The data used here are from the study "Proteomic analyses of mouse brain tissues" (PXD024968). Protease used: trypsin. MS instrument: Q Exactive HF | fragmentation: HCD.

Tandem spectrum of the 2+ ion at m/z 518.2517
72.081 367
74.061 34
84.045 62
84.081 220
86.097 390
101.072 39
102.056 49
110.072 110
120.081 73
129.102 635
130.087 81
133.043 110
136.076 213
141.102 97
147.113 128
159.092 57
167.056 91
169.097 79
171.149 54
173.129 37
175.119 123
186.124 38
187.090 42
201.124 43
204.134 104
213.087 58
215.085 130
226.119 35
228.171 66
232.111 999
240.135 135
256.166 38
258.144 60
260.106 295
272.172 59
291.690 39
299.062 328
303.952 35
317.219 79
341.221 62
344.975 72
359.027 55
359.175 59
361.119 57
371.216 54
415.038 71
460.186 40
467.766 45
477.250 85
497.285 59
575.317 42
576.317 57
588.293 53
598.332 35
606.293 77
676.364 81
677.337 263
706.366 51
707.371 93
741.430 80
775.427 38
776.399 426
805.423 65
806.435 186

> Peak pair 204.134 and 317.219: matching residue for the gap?
Here the gap is 113.085, a match for leucine or isoleucine (L/I) with its residue mass of 113.084.

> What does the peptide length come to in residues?
9 residues in total.

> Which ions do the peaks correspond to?
- 232.111: a2
- 129.102: y1-H2O
- 776.399: y7
- 86.097: immonium L/I
- 72.081: immonium V
- 260.106: b2
- 677.337: y6
- 84.081: immonium K-NH3
- 147.113: y1
- 133.043: a1
- 204.134: y2
- 477.250: y4
- 130.087: y1-NH3
- 317.219: y3
- 606.293: y5
- 84.045: immonium E-H2O
- 359.175: b3
- 361.119: int(AEC[+57.0215])
- 102.056: immonium E
- 460.186: int(VAEC[+57.0215])
- 186.124: y2-H2O

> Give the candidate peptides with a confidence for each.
{"C[+57.0215]VVAEC[+57.0215]IGK": 0.99}

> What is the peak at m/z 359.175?
You are looking at b3 at m/z 359.175, which corresponds to the first 3 residues (CVV), charge 1+.